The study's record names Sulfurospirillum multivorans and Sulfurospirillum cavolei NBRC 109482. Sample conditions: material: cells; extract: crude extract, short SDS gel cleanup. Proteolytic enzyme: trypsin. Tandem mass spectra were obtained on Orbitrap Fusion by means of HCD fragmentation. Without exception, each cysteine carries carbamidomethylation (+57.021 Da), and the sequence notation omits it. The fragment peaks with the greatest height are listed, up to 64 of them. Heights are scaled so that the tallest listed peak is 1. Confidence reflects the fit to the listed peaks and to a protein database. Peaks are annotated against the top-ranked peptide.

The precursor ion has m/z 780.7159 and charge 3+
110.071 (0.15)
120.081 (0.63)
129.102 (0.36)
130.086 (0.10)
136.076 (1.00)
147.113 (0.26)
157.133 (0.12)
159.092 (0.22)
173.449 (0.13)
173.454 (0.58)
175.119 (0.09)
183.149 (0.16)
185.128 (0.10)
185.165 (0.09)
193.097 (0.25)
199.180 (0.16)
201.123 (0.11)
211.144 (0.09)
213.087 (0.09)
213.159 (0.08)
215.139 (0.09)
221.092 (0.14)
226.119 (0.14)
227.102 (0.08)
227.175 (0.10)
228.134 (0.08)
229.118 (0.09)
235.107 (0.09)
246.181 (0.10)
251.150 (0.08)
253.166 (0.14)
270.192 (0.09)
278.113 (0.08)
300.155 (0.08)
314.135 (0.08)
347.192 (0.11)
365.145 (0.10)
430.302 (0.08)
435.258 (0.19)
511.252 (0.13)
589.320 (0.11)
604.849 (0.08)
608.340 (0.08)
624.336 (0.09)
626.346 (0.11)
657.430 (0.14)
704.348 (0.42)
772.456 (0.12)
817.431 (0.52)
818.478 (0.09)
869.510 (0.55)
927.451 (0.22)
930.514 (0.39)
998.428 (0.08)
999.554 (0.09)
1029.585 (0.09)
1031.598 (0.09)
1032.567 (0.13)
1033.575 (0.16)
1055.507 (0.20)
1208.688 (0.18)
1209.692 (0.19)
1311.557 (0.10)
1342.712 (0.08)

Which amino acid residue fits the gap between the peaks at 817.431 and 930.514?
Measured gap 113.083 versus residue mass 113.084: a match to leucine or isoleucine (L/I).

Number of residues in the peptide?
Peptide length = 21 residues.

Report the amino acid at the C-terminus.
Lysine, i.e. K.

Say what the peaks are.
imm(F) at 120.08 | y1-H2O at 129.10 | y1-NH3 at 130.09 | imm(Y) at 136.08 | y1 at 147.11 | int(LA-CO) at 157.13 | int(LA) at 185.13 | int(VL-CO) at 185.17 | a2 at 193.10 | int(LI-CO) at 199.18 | int(EV-CO) at 201.12 | int(VL) at 213.16 | b2 at 221.09 | int(PE) at 227.10 | int(LI) at 227.18 | int(EV) at 229.12 | b3 at 278.11 | int(SPE) at 314.14 | y3 at 347.19 | b4 at 365.15 | y5 at 589.32 | y6 at 704.35 | y7 at 817.43 | y8 at 930.51 | b9 at 998.43 | y9 at 1029.59 | b12 at 1311.56 | y12 at 1342.71

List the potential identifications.
GYGSPEIM[Oxidation]FPSEVLIDELAEK (0.99)

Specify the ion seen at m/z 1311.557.
You are looking at b12 at m/z 1311.557, which corresponds to the first 12 residues (GYGSPEIMFPSE), charge 1+.

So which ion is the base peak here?
m/z 136.076 is identified as imm(Y), representing the immonium ion of tyrosine.